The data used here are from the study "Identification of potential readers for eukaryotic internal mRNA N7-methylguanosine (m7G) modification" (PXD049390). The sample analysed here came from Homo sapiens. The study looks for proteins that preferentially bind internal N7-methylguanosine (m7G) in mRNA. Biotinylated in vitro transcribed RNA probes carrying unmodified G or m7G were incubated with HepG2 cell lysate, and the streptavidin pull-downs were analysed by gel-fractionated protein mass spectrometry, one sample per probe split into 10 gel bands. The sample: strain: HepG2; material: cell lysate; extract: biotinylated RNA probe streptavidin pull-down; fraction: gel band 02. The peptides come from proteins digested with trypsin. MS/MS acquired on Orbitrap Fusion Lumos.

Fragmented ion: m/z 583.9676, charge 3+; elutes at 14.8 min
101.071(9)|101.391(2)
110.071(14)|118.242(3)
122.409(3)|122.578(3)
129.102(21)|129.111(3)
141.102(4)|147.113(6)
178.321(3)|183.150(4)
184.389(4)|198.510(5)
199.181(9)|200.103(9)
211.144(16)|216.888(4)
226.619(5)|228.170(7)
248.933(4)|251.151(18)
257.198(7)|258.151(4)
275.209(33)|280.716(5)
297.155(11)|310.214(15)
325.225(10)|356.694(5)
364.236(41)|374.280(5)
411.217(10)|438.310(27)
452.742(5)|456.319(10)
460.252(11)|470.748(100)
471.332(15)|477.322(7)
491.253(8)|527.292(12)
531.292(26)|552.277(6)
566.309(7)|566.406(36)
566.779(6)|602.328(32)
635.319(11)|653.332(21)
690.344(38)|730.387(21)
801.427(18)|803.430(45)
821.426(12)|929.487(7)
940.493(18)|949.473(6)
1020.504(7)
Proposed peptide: SPAGPAATPAQAQAASTPR (secure)
Modified residues: none | Formula: C73H120N24O26 | Calculated monoisotopic mass: 1748.8806 Da | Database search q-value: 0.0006 | From protein: Treacle protein (TCOF1, Q13428) | Residues whose order the peaks leave open: S1-A6, P9-A10, S16-R19
Assigned peaks:
101.071(9) immonium Q|101.391(2) ?
110.071(14) ?|118.242(3) ?
122.409(3) ?|122.578(3) ?
129.102(21) ?|129.111(3) ?
141.102(4) ?|147.113(6) ?
178.321(3) ?|183.150(4) ?
184.389(4) ?|198.510(5) ?
199.181(9) ?|200.103(9) ?
211.144(16) ?|216.888(4) ?
226.619(5) ?|228.170(7) ?
248.933(4) ?|251.151(18) ?
257.198(7) ?|258.151(4) ?
275.209(33) ?|280.716(5) ?
297.155(11) internal PAQ|310.214(15) ?
325.225(10) ?|356.694(5) y7-H2O++
364.236(41) ?|374.280(5) ?
411.217(10) ?|438.310(27) ?
452.742(5) ?|456.319(10) ?
460.252(11) y4|470.748(100) ?
471.332(15) ?|477.322(7) ?
491.253(8) ?|527.292(12) ?
531.292(26) y5|552.277(6) b7
566.309(7) ?|566.406(36) ?
566.779(6) ?|602.328(32) y6
635.319(11) y13++|653.332(21) b8
690.344(38) ?|730.387(21) y7
801.427(18) y8|803.430(45) ?
821.426(12) b10|929.487(7) y9
940.493(18) ?|949.473(6) b11
1020.504(7) b12